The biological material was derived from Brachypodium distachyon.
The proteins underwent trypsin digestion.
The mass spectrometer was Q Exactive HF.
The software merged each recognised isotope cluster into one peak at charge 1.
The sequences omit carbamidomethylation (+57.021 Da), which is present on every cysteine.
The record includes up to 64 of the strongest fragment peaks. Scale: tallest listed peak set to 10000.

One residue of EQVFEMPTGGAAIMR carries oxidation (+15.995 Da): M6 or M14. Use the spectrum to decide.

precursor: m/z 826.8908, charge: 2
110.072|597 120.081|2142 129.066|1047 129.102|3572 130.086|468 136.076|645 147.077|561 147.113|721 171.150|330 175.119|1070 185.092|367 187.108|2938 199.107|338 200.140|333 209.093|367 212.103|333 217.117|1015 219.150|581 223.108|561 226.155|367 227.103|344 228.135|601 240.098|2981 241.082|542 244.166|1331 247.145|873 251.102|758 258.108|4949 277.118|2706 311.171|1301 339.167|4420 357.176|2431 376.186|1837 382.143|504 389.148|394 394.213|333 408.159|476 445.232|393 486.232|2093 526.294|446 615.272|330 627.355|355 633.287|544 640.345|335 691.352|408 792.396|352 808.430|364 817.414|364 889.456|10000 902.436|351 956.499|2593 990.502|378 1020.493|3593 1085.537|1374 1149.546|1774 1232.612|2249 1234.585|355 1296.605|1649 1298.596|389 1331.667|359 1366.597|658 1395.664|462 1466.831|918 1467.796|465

y9 2+ at 445.232, y7 at 691.352 and y9 at 889.456 can be explained by M14 but not by M6. Site assignment: M14 (EQVFEMPTGGAAIM(ox)R).

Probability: 0.99
Peak identities:
- y1, 175.12
- y7, 691.35
- y8, 792.40
- y9, 889.46
- y9 2+, 445.23
- y10, 1020.49
- y11, 1149.55
- y12, 1296.61
- y13, 1395.66
- b2, 258.11
- b3, 357.18
- b5, 633.29
- y7-CH4SO, 627.36
- y10-CH4SO, 956.50
- y11-CH4SO, 1085.54
- y12-CH4SO, 1232.61
- b2-H2O, 240.10
- b2-NH3, 241.08
- b3-H2O, 339.17
- b4-H2O, 486.23
- b5-H2O, 615.27
- GA internal, 129.07
- PT internal, 199.11
- QV-CO internal, 200.14
- VF-CO internal, 219.15
- QV internal, 228.14
- VF internal, 247.15
- FE internal, 277.12
- VFE internal, 376.19
- FEM internal, 408.16
- imm. F, 120.08